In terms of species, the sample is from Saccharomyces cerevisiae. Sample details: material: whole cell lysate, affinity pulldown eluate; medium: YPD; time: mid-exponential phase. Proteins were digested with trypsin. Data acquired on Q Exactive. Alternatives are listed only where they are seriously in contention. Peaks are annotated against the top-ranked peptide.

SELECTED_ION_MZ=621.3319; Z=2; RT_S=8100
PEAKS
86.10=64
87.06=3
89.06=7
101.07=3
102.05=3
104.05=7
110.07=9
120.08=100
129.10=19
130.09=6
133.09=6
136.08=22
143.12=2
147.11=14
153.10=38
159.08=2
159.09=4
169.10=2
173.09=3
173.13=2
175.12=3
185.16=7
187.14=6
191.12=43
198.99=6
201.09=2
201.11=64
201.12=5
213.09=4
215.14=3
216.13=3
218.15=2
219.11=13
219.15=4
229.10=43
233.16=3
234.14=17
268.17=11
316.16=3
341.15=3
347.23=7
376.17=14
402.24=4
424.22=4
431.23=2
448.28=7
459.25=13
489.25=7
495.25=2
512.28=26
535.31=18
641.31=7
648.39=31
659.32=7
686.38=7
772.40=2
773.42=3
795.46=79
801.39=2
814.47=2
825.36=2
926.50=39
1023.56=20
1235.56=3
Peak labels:
mz,ion
86.10,imm(L/I)
104.05,imm(M)
120.08,imm(F)
129.10,y1-H2O+
130.09,y1-NH3+
147.11,y1+
169.10,internal AP
173.13,internal LS-CO
187.14,internal TI-CO
191.12,a2+
201.11,b2-H2O+
201.12,internal LS
215.14,internal TI
216.13,y2-H2O+
219.11,b2+
229.10,internal PM
234.14,y2+
316.16,b3+
347.23,y3+
376.17,internal PMF
448.28,y4+
489.25,internal PMFL
512.28,y9++
535.31,y5+
648.39,y6+
795.46,y7+
926.50,y8+
1023.56,y9+
Candidate sequences:
- FAPMFLSTISK: secure, 99%
Modifications: none
Elemental formula: C59H92N12O15S
Monoisotopic mass: 1240.6526 Da
Share of listed intensity explained: 76%
Cleavages seen: 9 of 10
Source protein: Pumilio homology domain family member 6 (PUF6, Q04373)